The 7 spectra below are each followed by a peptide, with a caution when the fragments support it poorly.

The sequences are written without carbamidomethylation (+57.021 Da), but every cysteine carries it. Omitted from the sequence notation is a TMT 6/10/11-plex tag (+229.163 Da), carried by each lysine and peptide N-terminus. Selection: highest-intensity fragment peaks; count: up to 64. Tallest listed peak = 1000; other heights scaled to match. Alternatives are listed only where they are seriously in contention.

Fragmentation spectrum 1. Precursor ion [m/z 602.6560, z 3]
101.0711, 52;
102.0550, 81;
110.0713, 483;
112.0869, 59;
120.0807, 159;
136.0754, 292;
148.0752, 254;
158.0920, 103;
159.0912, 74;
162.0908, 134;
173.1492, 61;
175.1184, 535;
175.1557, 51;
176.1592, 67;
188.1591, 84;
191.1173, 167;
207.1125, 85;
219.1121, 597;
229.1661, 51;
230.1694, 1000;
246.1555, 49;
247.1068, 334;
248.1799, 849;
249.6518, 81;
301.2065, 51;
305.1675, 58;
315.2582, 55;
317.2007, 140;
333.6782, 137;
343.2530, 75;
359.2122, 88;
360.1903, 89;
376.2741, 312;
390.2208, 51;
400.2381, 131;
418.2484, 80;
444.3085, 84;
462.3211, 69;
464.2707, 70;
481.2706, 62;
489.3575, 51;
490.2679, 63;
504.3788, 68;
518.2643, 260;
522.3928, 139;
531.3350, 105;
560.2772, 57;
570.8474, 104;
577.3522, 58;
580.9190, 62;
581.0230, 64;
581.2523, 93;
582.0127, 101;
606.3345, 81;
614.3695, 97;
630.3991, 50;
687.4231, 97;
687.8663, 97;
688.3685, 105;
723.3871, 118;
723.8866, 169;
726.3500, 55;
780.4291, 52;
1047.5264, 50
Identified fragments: -
Ranking: no peptide assigned

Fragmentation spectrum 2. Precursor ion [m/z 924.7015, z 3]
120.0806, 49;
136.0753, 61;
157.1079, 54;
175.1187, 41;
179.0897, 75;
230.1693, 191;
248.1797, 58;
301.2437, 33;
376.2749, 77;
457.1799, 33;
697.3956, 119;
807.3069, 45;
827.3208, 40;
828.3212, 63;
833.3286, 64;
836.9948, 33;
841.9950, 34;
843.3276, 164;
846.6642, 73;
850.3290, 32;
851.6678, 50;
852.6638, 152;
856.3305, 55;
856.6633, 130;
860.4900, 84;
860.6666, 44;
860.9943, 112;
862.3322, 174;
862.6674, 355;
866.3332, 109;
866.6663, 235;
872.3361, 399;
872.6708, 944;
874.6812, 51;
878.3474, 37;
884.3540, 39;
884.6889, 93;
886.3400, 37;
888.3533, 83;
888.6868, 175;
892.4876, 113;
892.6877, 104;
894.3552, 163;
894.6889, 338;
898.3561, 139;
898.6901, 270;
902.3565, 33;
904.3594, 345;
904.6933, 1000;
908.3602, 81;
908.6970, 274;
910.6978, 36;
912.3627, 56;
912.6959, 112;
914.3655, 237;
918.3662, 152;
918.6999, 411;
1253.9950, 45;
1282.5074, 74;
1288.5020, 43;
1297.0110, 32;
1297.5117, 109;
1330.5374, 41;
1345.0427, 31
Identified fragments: -
Ranking: none found

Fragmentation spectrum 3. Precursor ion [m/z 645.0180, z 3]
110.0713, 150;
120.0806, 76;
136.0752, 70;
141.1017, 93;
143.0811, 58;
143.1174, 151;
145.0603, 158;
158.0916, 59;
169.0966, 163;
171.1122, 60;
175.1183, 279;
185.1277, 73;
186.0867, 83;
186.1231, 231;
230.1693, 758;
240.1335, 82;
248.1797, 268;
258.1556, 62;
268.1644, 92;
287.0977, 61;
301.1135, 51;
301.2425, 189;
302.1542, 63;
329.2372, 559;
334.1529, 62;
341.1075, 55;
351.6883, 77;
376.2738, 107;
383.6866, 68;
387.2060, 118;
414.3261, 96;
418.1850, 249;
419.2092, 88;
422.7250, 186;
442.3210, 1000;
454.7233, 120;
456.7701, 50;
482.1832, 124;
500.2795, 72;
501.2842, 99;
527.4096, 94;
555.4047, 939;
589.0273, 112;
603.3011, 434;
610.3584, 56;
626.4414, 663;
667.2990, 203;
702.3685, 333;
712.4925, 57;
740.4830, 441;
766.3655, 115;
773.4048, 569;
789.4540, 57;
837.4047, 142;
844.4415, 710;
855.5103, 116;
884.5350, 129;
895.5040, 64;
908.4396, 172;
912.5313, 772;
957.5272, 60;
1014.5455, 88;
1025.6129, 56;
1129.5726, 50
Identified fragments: -
Ranking: unassigned

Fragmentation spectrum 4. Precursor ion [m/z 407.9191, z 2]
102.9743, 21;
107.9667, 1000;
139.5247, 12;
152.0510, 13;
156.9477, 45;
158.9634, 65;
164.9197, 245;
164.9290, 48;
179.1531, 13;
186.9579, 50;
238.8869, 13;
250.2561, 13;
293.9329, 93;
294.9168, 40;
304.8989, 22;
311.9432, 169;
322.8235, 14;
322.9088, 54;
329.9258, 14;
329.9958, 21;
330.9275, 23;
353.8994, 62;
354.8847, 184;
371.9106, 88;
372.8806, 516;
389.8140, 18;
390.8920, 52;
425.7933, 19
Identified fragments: -
Ranking: not identified

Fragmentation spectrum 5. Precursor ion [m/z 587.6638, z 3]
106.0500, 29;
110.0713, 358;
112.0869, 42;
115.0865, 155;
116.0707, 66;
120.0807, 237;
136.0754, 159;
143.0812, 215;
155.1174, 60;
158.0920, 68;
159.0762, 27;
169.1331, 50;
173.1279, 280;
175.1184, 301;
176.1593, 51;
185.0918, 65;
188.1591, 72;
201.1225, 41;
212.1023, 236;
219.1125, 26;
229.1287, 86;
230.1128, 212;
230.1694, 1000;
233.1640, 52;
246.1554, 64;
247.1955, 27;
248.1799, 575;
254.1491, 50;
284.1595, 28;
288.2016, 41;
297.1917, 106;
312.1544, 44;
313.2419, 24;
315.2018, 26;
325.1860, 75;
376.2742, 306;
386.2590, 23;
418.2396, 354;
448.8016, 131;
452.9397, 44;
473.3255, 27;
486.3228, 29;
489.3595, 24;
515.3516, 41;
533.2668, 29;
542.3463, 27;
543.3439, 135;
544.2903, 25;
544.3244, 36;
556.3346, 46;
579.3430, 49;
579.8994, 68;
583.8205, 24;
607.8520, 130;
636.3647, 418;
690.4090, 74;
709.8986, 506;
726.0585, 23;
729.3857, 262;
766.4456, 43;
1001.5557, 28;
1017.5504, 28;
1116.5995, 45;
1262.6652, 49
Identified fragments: -
Ranking: not identified

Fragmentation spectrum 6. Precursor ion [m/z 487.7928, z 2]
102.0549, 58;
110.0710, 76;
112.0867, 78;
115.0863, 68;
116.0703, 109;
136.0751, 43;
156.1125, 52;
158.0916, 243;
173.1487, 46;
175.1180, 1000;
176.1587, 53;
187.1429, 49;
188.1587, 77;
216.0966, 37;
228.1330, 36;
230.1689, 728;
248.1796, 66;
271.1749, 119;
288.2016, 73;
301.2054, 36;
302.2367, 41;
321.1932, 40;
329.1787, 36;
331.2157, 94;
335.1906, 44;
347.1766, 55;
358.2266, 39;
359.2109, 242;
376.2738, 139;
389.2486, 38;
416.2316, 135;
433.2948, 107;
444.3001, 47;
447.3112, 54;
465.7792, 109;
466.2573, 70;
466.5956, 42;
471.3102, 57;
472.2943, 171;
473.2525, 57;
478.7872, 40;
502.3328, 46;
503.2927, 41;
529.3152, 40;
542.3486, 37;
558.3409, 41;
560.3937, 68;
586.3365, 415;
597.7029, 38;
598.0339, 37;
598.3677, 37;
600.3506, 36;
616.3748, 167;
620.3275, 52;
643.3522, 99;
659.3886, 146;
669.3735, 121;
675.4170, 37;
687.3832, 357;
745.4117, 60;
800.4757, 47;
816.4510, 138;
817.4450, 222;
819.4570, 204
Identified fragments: 175.12 (y1); 288.20 (y2); 389.25 (y3); 503.29 (y5); 616.37 (y6); 359.21 (b1); 472.29 (b2); 529.32 (b3); 586.34 (b4); 687.38 (b5); 158.09 (y1-17); 271.17 (y2-17); 598.37 (y6-18); 669.37 (b5-18); 331.22 (a1); 444.30 (a2); 558.34 (a4); 659.39 (a5); 478.79 (p-18(2+)); 216.10 (int. GGT); 228.13 (int. LGG); 329.18 (int. LGGT); 102.05 (E immonium); 112.09 (R-17 immonium); 230.17 (whole tag)
Ranking:
1) ELGGTLR, doubtful, 35%
2) LEGGTLR, doubtful, 25%

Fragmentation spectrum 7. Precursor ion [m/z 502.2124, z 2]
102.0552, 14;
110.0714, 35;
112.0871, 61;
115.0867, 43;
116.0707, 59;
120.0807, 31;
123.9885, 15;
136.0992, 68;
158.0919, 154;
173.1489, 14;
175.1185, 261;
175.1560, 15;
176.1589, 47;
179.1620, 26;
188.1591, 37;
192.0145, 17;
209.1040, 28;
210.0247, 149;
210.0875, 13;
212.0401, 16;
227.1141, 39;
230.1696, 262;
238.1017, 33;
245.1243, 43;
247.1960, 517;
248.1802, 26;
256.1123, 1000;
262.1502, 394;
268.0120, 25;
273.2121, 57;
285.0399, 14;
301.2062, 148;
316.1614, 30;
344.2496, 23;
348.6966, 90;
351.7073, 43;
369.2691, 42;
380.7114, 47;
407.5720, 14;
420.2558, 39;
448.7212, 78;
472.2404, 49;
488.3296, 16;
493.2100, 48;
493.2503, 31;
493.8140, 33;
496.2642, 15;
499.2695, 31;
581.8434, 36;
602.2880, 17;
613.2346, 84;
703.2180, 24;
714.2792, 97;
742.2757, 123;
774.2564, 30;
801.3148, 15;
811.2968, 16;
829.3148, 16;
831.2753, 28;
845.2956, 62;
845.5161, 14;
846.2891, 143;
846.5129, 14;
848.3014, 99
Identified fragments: -
Ranking: no confident match

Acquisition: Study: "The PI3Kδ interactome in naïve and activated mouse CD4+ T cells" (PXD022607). Sample from Mus musculus. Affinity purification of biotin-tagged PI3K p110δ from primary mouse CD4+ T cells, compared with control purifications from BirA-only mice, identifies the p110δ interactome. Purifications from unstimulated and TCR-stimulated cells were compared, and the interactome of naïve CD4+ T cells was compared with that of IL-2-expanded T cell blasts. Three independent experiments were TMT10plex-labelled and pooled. Experimental condition: material: CD4+ T cell blasts; extract: streptavidin affinity purification; mixed: p110δ-AviTag vs control pull-down, unstimulated vs TCR-stimulated. Enzymatic digestion was performed using trypsin. MS/MS on Q Exactive Plus, fragmentation by HCD.